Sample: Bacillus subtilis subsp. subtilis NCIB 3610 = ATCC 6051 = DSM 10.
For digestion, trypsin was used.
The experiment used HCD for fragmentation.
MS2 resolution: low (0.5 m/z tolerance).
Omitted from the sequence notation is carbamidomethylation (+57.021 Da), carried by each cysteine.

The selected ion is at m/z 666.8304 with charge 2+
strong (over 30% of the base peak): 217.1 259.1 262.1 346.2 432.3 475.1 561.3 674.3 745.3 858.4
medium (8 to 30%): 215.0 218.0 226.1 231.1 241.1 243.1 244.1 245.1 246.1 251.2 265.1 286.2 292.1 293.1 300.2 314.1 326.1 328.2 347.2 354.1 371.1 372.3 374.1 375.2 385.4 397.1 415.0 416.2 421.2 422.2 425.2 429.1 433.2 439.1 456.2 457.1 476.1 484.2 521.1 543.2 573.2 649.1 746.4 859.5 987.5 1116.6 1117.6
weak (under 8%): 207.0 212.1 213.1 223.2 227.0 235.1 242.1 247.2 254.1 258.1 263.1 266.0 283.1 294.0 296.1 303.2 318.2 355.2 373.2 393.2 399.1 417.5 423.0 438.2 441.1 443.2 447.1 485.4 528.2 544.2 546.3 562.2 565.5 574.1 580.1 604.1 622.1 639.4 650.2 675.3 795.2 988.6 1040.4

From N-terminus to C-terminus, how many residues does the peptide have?
Length: 12 residues.

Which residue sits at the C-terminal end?
Lysine, K.

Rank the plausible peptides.
1. TDEEIALEGIDK - 99%

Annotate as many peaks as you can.
b2 217.1 | y2-NH3 245.1 | y2 262.1 | a3 318.2 | b3-H2O 328.2 | b3 346.2 | y3 375.2 | y4 432.3 | y4 iso1 433.2 | a4 447.1 | b4-H2O 457.1 | b4 475.1 | b4 iso1 476.1 | y5-H2O 543.2 | y5 561.3 | y5 iso1 562.2 | y6 674.3 | y6 iso1 675.3 | y7 745.3 | y7 iso1 746.4 | y8 858.4 | y8 iso1 859.5 | y9 987.5 | y9 iso1 988.6 | y10 1116.6 | y10 iso1 1117.6

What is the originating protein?
Probable NADH-dependent butanol dehydrogenase 1 (yugJ, O05239), residues 320 to 331.